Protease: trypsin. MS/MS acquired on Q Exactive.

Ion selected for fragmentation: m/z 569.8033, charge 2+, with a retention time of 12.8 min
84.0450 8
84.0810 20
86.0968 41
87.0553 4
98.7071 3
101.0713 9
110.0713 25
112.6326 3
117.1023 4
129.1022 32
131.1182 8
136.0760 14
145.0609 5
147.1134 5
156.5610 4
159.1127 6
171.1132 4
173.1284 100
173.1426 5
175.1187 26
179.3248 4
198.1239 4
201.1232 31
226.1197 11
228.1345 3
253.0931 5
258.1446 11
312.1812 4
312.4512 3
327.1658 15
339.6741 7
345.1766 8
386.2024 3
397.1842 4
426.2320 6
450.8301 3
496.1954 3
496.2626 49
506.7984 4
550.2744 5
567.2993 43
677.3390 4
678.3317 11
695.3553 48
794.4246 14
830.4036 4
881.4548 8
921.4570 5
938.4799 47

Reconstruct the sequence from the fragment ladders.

Converting the precursor at m/z 569.8033 (2+) to neutral mass gives 1137.592 Da.

Beginning at water plus a proton (19.018), read the y ions from the C-terminus:
y1 175.1187: +156.1009 = R
y2 312.1812: +137.0625 = H
y4 496.2626: +184.0814 = possibly P + S (order not shown)
y5 567.2993: +71.0367 = A
y6 695.3553: +128.0560 = Q
y7 794.4246: +99.0693 = V
y8 881.4548: +87.0302 = S
y9 938.4799: +57.0251 = G
Gap between the last y ion and the whole peptide (MH+): 200.12 = possibly L/I + S, or T + V (order not shown)

b ions, from the N-terminus, starting at a proton (1.007):
b2 201.1232: +200.1159 = possibly L/I + S, or T + V (order not shown)
b3 258.1446: +57.0214 = G
b4 345.1766: +87.0320 = S

Combined: <gap 200.1159>GSVQA<gap 184.0814>HR. These steps give only the mass of each gap.

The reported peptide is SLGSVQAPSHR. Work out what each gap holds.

Gap 200.1159 -> SL (200.116)
Gap 184.0814 -> PS (184.085)
The peptide's calculated mass is 1137.589 Da.

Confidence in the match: secure, 99%
What each peak is:
* 84.0450 = immonium Q-NH3
* 86.0968 = immonium L/I
* 101.0713 = immonium Q
* 110.0713 = immonium H
* 145.0609 = int GS
* 171.1132 = int LG
* 173.1284 = a(2)
* 175.1187 = y(1)
* 201.1232 = b(2)
* 228.1345 = int VQ
* 258.1446 = b(3)
* 312.1812 = y(2)
* 327.1658 = b(4)-H2O
* 345.1766 = b(4)
* 386.2024 = int SVQA
* 426.2320 = b(5)-H2O
* 496.2626 = y(4)
* 550.2744 = y(5)-NH3
* 567.2993 = y(5)
* 678.3317 = y(6)-NH3
* 695.3553 = y(6)
* 794.4246 = y(7)
* 881.4548 = y(8)
* 921.4570 = y(9)-NH3
* 938.4799 = y(9)